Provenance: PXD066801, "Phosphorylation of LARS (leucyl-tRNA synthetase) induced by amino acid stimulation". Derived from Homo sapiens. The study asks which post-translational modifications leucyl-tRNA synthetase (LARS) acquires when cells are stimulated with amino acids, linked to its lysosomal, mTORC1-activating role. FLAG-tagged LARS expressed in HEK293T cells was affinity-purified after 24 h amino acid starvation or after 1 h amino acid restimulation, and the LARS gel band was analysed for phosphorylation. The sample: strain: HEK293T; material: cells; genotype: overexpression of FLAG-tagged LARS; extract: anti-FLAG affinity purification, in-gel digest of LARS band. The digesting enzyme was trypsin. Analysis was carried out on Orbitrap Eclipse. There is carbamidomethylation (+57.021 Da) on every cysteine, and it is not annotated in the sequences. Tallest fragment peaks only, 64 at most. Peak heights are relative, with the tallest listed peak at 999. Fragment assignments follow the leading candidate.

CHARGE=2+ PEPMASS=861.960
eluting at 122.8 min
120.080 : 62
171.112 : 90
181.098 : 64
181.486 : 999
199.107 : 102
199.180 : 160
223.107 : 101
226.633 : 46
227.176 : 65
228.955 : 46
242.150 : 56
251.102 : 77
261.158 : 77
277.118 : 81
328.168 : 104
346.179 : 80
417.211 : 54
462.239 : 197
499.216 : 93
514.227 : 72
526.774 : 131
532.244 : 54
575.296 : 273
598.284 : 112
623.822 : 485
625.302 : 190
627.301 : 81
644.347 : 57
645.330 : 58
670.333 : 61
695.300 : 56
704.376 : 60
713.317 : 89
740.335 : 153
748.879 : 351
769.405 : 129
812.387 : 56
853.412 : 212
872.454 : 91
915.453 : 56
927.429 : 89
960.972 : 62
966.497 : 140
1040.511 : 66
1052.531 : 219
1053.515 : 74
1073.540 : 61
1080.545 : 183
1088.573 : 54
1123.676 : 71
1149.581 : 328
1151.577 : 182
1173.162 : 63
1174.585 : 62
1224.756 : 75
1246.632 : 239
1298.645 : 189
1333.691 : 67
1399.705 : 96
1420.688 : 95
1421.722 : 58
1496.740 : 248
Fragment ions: 462.239: y4, 625.302: y5 +Y, 740.335: y6 +D, 853.412: y7 +I, 966.497: y8 +L, 1080.545: y9 +N, 1151.577: y10 +A, 1298.645: y11 +F, 1399.705: y12 +T, 1496.740: y13 +P, 748.879: y13++, 227.176: b2 +II, 199.180: a2, 328.168: int PTF-H2O, 346.179: int PTF, 417.211: int PTFA, 120.080: imm. F
Likeliest peptide: IIPTFANLIDYPSMK - confident
Modifications: none; Formula: C81H127N17O22S; Calculated mass: 1721.9062 Da; Matched intensity: 33%; Measured neutral mass: 1721.905 Da; Cleavage: one end was not made by the enzyme; Residues whose order the peaks leave open: P12-K15